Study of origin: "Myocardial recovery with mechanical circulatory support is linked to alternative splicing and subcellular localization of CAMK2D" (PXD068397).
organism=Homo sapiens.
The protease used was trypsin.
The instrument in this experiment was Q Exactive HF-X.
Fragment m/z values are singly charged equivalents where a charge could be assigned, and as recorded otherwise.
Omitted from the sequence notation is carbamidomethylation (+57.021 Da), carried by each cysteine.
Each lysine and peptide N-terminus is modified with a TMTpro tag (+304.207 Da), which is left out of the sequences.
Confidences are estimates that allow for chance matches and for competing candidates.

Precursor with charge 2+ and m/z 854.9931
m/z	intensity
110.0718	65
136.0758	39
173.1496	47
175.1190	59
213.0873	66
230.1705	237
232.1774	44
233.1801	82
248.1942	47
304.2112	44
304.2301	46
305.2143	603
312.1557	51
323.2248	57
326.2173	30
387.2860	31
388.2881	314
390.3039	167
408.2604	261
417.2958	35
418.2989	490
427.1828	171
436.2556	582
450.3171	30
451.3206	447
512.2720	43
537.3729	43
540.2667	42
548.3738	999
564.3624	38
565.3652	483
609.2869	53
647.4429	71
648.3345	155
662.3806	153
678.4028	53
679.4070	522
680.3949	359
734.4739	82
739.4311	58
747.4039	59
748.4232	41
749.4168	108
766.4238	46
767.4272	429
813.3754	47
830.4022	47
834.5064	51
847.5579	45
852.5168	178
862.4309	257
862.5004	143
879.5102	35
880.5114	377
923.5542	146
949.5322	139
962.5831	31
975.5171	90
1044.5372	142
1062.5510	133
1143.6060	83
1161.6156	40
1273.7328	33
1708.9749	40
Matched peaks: 305.2143 (whole tag), 312.1557 (int PDV), 408.2604 (a1), 427.1828 (int PDVD), 436.2556 (b1), 451.3206 (y1), 540.2667 (int PDVDI), 548.3738 (y2), 647.4429 (y3), 648.3345 (b3), 734.4739 (y4), 747.4039 (b4), 847.5579 (y5), 862.4309 (b5), 962.5831 (y6), 975.5171 (b6), 1044.5372 (b7-H2O), 1062.5510 (b7), 1143.6060 (b8-H2O), 1161.6156 (b8), 1273.7328 (y9), 1708.9749 (precursor)
Possible identities:
1. MPDVDISVPK [0.99]
Elemental formula: C64[13C]14H131N13[15N]4O22S
Theoretical neutral mass: 1707.9726 Da
Precursor error: -0.6 ppm
Matched intensity: 44%
Protein: Neuroblast differentiation-associated protein AHNAK (AHNAK, Q09666)
Neutral mass: 1707.972 Da
Order taken from the database: P2-D3